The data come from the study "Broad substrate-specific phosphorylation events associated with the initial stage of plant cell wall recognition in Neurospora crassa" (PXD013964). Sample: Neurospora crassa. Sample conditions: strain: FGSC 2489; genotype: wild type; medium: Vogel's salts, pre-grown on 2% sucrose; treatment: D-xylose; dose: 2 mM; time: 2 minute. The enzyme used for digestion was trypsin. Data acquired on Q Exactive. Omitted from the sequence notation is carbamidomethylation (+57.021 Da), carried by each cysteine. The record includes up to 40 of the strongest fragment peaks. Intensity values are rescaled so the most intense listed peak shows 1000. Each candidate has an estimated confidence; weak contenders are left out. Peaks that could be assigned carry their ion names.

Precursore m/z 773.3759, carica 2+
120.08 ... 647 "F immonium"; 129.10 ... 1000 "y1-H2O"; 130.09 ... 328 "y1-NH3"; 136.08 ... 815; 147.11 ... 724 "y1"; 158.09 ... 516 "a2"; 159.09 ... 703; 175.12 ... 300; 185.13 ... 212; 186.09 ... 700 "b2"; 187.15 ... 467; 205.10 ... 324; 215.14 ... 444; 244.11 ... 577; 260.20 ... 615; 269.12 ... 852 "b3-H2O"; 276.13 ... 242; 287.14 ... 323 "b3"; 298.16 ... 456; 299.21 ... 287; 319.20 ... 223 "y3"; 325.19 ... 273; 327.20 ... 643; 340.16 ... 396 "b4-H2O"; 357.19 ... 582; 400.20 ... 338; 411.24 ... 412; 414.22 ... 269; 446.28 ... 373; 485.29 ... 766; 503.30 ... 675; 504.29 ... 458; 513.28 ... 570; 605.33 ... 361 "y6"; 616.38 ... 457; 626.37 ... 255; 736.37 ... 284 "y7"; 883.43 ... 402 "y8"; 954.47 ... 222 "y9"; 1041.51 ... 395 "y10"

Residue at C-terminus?
That is lysine (K).

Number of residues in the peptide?
The peptide is 15 residues long.

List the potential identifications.
NATAFSAFMTGQTAK - almost certain

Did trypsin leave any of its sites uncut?
Zero missed sites.

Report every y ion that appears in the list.
y1, y3, y6, y7, y8, y9 and y10.